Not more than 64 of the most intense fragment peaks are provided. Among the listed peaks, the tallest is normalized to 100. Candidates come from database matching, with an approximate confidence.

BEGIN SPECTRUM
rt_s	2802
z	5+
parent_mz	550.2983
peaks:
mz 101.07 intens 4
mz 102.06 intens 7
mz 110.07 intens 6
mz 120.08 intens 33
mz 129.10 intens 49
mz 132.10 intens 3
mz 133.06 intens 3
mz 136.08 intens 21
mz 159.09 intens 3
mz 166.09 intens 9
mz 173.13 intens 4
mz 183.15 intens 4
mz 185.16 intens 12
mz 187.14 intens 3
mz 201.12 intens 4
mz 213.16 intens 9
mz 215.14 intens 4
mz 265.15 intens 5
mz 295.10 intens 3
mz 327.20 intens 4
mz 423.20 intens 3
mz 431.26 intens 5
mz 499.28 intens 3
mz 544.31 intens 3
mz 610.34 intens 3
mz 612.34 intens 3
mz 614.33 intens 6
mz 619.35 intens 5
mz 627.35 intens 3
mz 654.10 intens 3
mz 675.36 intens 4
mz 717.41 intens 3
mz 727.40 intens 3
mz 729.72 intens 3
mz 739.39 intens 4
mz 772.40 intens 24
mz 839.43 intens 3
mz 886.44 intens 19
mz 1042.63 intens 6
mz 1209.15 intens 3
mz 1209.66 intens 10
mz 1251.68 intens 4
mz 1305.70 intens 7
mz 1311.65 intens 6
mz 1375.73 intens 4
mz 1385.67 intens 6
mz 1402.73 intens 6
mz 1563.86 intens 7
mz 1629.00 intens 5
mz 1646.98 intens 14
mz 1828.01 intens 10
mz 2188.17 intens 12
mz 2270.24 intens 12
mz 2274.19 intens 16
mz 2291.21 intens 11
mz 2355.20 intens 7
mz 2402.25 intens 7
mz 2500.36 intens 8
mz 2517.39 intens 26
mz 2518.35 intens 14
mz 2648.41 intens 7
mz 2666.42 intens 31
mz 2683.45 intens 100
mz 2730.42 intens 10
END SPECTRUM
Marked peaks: 166.09 (y1) | 265.15 (y2) | 1042.63 (y9) | 1828.01 (y16) | 2355.20 (b20) | 2291.21 (b20-CH4SO) | 2518.35 (b22-CH4SO) | 101.07 (Q immonium) | 120.08 (F immonium) | 136.08 (Y immonium)
Best match: M[+15.9949]FRLNNQYRPTGPNPRVPLSKVF
Confidence: 60%
Also possible: none in contention

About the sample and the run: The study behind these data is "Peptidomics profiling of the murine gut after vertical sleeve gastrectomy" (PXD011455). Derived from Mus musculus. The study asks whether raised plasma GLP-1 and PYY after bariatric surgery come from changes in gut hormone production. Peptides were profiled in stomach, intestinal regions and pancreas of mice after vertical sleeve gastrectomy or sham surgery. These are peptides measured without any protease digest. The instrument used was Q Exactive.